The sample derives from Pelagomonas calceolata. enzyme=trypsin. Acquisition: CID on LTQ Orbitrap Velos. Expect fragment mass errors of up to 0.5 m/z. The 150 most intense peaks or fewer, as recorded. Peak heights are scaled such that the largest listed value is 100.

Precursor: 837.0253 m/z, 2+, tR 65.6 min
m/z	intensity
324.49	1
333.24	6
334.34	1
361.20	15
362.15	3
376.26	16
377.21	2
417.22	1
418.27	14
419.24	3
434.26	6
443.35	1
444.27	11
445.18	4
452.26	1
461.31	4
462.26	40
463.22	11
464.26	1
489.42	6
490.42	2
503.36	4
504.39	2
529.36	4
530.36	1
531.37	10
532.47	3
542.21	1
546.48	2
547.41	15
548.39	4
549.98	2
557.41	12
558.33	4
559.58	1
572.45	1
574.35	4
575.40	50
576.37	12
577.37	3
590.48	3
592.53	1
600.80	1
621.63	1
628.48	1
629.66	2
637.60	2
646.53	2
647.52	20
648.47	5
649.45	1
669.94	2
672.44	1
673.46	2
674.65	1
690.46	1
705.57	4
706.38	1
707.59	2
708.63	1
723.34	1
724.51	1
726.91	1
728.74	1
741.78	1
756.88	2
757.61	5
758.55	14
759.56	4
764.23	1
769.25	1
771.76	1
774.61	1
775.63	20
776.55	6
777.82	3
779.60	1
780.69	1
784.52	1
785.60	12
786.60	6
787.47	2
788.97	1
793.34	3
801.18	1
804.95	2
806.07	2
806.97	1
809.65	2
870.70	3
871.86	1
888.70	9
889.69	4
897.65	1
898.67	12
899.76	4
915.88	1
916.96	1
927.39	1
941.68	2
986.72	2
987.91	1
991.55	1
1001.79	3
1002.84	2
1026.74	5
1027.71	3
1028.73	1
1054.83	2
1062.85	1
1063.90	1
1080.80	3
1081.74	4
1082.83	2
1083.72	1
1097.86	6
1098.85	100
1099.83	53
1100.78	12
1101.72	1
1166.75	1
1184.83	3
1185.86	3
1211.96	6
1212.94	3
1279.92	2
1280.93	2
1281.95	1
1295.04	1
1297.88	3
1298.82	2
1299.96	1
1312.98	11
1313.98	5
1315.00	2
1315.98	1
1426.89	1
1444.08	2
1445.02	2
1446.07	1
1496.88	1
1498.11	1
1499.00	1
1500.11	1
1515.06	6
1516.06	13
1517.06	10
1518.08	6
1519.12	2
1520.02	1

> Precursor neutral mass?
The calculation (m/z − 1.00728) × 2 returns 1672.036 Da.

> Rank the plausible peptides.
[+229.1629]-MTIPLIQGTIK[+229.1629], 99%

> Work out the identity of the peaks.
333.24 a1; 361.20 b1; 362.15 b1 iso1; 376.26 y1; 377.21 y1 iso1; 434.26 a2; 444.27 b2-H2O; 445.18 b2-H2O iso1; 462.26 b2; 463.22 b2 iso1; 489.42 y2; 490.42 y2 iso1; 547.41 a3; 549.98 y8 2+; 557.41 b3-H2O; 558.33 b3-H2O iso1; 575.40 b3; 576.37 b3 iso1; 590.48 y3; 647.52 y4; 648.47 y4 iso1; 758.55 y5-NH3; 759.56 y5-NH3 iso1; 775.63 y5; 776.55 y5 iso1; 785.60 b5; 786.60 b5 iso1; 888.70 y6; 889.69 y6 iso1; 898.67 b6; 899.76 b6 iso1; 1001.79 y7; 1002.84 y7 iso1; 1026.74 b7; 1027.71 b7 iso1; 1080.80 y8-H2O; 1081.74 y8-NH3; 1082.83 y8-NH3 iso1; 1098.85 y8; 1099.83 y8 iso1; 1184.83 b9; 1185.86 b9 iso1; 1211.96 y9; 1212.94 y9 iso1; 1279.92 b10-H2O; 1280.93 b10-NH3; 1281.95 b10-NH3 iso1; 1297.88 b10; 1298.82 b10 iso1; 1312.98 y10; 1313.98 y10 iso1

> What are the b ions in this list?
b1, b2, b3, b5, b6, b7, b9 and b10.

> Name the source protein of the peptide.
Mannan endo-1,6-alpha-mannosidase (PECAL_2P09050, A0A8J2SAQ3), residues 293 to 303; it is shared, with other genes numbering 1.